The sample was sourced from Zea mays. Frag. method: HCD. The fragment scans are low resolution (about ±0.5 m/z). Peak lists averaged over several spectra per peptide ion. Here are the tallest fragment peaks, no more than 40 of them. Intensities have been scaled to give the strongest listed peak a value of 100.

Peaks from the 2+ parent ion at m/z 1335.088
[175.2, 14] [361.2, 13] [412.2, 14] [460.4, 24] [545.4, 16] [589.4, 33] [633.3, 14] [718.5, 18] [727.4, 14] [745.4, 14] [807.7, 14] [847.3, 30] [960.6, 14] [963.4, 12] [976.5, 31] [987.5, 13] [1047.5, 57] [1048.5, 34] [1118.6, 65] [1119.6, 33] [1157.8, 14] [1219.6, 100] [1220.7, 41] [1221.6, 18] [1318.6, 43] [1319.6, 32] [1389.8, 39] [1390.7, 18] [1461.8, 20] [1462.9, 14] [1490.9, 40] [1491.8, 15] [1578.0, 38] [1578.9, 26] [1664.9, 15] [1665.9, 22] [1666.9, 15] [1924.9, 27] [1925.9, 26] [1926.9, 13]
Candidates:
- LEGGDADSPYSSTAVTAAEEEEVGER 99%
PTMs: none
Calculated monoisotopic mass: 2668.1624 Da
Share of listed intensity explained: 84%
Residues whose order the peaks leave open: L1-S8, P9-Y10, G24-E25
Ions assigned: 175.2 [y1+]; 361.2 [y3+]; 460.4 [y4+]; 589.4 [y5+]; 718.5 [y6+]; 847.3 [y7+]; 976.5 [y8+]; 1047.5 [y9+]; 1118.6 [y10+]; 1219.6 [y11+]; 1318.6 [y12+]; 1389.8 [y13+]; 1490.9 [y14+]; 1578.0 [y15+]; 1664.9 [y16+]; 1924.9 [y18+]; 963.4 [y18++]; 745.4 [b8+]; 727.4 [b8-H2O+]; 987.5 [b10-H2O+]; 1665.9 [a18+]; 1048.5 [y9+ M+1]; 1119.6 [y10+ M+1]; 1220.7 [y11+ M+1]; 1319.6 [y12+ M+1]; 1390.7 [y13+ M+1]; 1491.8 [y14+ M+1]; 1578.9 [y15+ M+1]; 1925.9 [y18+ M+1]